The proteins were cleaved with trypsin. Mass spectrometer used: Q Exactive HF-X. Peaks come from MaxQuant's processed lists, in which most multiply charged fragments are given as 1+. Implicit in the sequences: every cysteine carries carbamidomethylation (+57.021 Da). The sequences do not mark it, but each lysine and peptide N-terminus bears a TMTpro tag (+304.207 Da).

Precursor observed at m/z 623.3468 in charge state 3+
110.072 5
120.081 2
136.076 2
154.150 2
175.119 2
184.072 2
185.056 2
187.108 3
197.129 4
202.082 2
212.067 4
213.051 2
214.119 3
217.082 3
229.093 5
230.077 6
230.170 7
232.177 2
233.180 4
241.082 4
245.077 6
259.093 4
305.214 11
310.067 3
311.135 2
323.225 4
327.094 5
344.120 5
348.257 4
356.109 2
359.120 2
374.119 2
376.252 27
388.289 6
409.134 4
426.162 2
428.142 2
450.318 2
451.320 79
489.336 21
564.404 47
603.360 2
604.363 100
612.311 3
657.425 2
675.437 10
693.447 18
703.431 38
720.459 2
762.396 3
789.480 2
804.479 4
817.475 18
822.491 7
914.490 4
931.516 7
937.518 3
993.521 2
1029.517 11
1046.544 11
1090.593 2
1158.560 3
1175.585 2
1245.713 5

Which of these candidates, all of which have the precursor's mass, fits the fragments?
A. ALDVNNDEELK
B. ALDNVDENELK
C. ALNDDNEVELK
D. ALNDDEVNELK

(A)
Matched fragment ions of the b and y series: 13 for A, 8 for B, 6 for C and 6 for D.

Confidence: high, 99%
Matched peaks: 604.363 b3, 451.320 y1, 564.404 y2, 703.431 b4, 376.252 b1, 489.336 b2, 693.447 y3, 817.475 b5, 1029.517 b7-NH3, 1046.544 b7, 305.214 cleaved tag, 675.437 y3-H2O, 822.491 y4, 931.516 b6, 230.077 ND internal, 245.077 DE internal, 229.093 NN internal, 344.120 NND internal, 241.082 EE-H2O internal, 259.093 EE internal, 914.490 b6-NH3, 804.479 y4-H2O, 348.257 a1, 217.082 DE-CO internal, 214.119 VN internal, 1158.560 b8-NH3, 937.518 y5, 359.120 NDE internal, 789.480 a5, 374.119 DEE internal, 356.109 DEE-H2O internal, 202.082 ND-CO internal, 1175.585 b8